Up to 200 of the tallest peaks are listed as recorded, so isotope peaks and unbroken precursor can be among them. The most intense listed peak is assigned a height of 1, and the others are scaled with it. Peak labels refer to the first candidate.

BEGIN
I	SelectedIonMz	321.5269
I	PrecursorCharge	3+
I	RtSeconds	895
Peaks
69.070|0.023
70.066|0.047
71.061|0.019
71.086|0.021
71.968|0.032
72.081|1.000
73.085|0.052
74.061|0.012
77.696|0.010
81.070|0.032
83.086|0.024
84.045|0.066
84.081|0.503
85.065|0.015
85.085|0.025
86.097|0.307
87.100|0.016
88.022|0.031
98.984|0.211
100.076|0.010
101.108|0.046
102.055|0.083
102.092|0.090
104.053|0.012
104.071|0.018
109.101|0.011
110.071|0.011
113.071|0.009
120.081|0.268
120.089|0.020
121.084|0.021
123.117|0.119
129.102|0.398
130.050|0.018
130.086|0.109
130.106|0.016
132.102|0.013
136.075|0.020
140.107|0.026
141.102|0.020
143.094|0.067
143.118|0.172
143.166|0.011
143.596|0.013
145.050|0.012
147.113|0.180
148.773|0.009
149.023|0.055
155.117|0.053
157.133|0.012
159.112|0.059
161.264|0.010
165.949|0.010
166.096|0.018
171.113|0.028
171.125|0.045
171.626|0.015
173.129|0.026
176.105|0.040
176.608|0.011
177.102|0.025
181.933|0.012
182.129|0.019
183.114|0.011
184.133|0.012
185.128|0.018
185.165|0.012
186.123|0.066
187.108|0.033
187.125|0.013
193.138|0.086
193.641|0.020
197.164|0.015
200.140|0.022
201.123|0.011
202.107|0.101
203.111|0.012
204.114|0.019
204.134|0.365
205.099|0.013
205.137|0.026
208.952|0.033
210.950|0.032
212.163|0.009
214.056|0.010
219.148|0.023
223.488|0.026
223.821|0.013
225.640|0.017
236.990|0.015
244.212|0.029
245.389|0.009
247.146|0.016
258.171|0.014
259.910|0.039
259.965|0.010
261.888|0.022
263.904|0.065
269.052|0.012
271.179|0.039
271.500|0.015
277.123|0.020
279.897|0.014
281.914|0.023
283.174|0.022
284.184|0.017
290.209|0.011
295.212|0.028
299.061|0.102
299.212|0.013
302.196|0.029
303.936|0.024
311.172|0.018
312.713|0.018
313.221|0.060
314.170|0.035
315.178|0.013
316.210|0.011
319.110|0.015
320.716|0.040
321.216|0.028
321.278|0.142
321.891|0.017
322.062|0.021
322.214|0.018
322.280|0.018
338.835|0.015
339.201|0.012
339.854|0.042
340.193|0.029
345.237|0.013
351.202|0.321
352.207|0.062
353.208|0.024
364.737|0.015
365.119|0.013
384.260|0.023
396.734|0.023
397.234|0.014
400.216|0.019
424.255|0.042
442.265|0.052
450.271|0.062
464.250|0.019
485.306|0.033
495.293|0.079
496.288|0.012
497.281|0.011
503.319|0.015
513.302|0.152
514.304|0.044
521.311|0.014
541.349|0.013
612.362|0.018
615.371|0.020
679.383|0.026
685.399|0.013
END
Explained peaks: y(1) at 147.113 | y(1)++ at 74.061 | y(2) at 204.134 | y(3) at 351.202 | y(3)++ at 176.105 | y(4) at 450.271 | y(4)++ at 225.640 | y(5) at 521.311 | b(2) at 200.140 | b(3) at 313.221 | b(4) at 442.265 | b(5) at 513.302 | y(1)-H2O at 129.102 | y(1)-NH3 at 130.086 | y(2)-H2O at 186.123 | y(2)-NH3 at 187.108 | b(2)-H2O at 182.129 | b(2)-NH3 at 183.114 | b(3)-H2O at 295.212 | b(4)-H2O at 424.255 | b(5)-H2O at 495.293 | b(8)-NH3++ at 400.216 | a(1) at 101.108 | a(5) at 485.306 | int AV-CO at 143.118 | int AL-CO at 157.133 | int AV at 171.113 | int FG-CO at 177.102 | int AL at 185.128 | int FG at 205.099 | int ALE at 314.170 | Imm-V at 72.081 | Imm-E-H2O at 84.045 | Imm-K-NH3 at 84.081 | Imm-L/I at 86.097 | Imm-E at 102.055 | Imm-F at 120.081 | Imm-V isotope at 73.085 | Imm-K-NH3 isotope at 85.085 | Imm-L/I isotope at 87.100 | Imm-F isotope at 121.084 | y(1)-H2O isotope at 130.106 | y(3)++ isotope at 176.608 | y(2)-H2O isotope at 187.125 | y(2) isotope at 205.137 | y(3) isotope at 352.207 | y(3) 2nd isotope at 353.208 | b(5) isotope at 514.304
Suggested sequence: KALEAVFGK (99%)
Mods: none
Molecular formula: C45H75N11O12
Calculated mass: 961.5597 Da
Mass error: -0.8 ppm
Share of listed intensity explained: 63%
Bonds covered: 7 of 8
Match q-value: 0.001
Protein match: RNA-binding motif protein, X chromosome (RBMX, P38159)
Location: 22-30
Precursor neutral mass: 961.559 Da
Residues whose order the peaks leave open: K1-A2

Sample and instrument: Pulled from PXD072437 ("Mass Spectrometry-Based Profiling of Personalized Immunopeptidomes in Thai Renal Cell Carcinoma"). Organism of origin: Homo sapiens. Sample preparation did not include digestion with a protease. The measurements were made on Q Exactive HF.